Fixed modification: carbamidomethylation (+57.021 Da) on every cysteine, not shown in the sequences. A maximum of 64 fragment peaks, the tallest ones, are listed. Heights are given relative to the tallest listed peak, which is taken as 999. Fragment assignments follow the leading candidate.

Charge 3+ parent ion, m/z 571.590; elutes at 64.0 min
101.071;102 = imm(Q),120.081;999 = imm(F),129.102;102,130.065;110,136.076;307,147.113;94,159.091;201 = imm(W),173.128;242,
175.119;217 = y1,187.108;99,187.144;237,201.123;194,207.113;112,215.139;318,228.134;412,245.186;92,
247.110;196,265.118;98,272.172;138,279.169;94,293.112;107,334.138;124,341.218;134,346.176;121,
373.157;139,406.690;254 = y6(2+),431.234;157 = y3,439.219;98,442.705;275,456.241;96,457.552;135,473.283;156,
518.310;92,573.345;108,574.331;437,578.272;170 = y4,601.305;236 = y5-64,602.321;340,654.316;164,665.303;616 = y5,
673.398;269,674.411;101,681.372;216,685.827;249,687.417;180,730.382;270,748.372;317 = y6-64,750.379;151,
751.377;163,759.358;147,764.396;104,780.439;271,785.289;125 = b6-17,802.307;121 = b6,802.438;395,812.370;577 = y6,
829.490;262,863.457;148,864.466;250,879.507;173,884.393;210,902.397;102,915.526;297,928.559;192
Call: WWENEGVFSM(ox)QQR (99%)
Elemental formula: C76H105N21O23S
Monoisotopic mass: 1711.7413 Da
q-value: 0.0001
Source protein: Myeloperoxidase (MPO, P05164)
Protein's organism: Homo sapiens
Specificity: one end was not made by the enzyme

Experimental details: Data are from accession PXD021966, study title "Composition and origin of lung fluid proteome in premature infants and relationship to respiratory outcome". The sample was sourced from Homo sapiens. The sample: material: tracheal aspirate; clinical group: intubated premature infant with lung injury. Proteins were digested with trypsin. Acquired on Q Exactive with HCD.